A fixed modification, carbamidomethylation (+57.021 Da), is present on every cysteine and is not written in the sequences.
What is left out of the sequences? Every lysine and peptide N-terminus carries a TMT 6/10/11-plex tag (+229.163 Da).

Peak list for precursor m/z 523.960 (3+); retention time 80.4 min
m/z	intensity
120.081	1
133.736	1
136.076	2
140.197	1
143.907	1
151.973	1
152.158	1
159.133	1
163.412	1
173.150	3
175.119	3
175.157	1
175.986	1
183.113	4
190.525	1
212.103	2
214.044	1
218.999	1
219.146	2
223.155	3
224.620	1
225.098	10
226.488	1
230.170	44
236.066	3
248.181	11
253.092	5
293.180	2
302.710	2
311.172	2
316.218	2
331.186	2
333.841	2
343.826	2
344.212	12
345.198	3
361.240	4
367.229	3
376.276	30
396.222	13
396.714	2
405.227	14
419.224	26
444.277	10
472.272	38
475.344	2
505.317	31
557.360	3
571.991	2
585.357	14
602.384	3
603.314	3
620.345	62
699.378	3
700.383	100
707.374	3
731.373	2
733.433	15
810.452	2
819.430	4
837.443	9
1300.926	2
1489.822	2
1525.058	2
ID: NQIDHIDEK, probability 0.99
Modified residues: only the fixed ones
Matched intensity: 77%
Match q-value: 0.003
Protein match: Lumican (LUM, P51884)
Location: 76-84
Taxon: Homo sapiens
Precursor neutral mass: 1568.858 Da
Cleavage: one end was not made by the enzyme
Residues whose order the peaks leave open: none
Ion assignments:
* 225.098 = int(DH-CO)
* 230.170 = tag ion
* 253.092 = int(DH)
* 316.218 = a1
* 344.212 = b1
* 376.276 = y1
* 419.224 = b5²⁺
* 444.277 = a2
* 472.272 = b2
* 505.317 = y2
* 557.360 = a3
* 585.357 = b3
* 603.314 = y3-NH3
* 620.345 = y3
* 700.383 = b4
* 733.433 = y4
* 819.430 = b5-H2O
* 837.443 = b5

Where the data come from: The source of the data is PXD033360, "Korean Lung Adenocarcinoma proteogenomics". Organism of origin: Homo sapiens. Cryo-pulverized tissue lysed in 8 M urea, reduced, alkylated, LysC/trypsin digested, TMT 10-plex labelled, high-pH reversed-phase fractionated (24 fractions), nanoLC C18 50 cm, 180 min gradient, Q Exactive DDA HCD. Digestion of the proteins employed trypsin. Fragmentation by HCD; spectra measured on Q Exactive.